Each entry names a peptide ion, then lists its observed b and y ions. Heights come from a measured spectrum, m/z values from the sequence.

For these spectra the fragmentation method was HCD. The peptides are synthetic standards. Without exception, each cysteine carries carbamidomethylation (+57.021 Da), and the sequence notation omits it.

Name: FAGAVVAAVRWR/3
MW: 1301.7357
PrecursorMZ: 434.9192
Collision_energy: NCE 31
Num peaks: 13
175.119 200 y1
219.113 390 b2
276.134 40 b3
361.198 30 y2
379.725 30 y6^2
429.259 100 y7^2
478.793 140 y8^2
514.312 80 y9^2
542.822 999 y10^2
578.341 579 y11^2
687.405 20 y5
758.442 40 y6
857.510 30 y7

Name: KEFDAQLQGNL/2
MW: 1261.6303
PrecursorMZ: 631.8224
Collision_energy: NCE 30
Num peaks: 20
132.102 170 y1
246.145 260 y2
258.145 80 b2
296.142 20 b5^2
303.166 200 y3
360.172 160 b6^2
405.213 180 b3
416.714 180 b7^2
431.225 200 y4
480.743 70 b8^2
509.254 130 b9^2
520.240 240 b4
544.309 110 y5
591.277 310 b5
672.367 40 y6
719.336 999 b6
832.420 719 b7
960.479 430 b8
1017.500 170 b9
1131.543 140 b10

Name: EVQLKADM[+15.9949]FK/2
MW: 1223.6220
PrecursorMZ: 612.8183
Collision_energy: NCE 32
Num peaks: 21
147.113 358 y1
229.118 293 b2
294.181 304 y2
357.177 793 b3
378.191 54 y6^2
434.733 65 y7^2
441.217 380 y3
470.261 119 b4
498.763 369 y8^2
548.297 348 y9^2
556.244 239 y4
598.356 22 b5
627.281 956 y5
669.393 65 b6
755.376 999 y6
784.420 141 b7
868.460 836 y7
931.455 65 b8
996.518 315 y8
1078.524 43 b9
1095.587 11 y9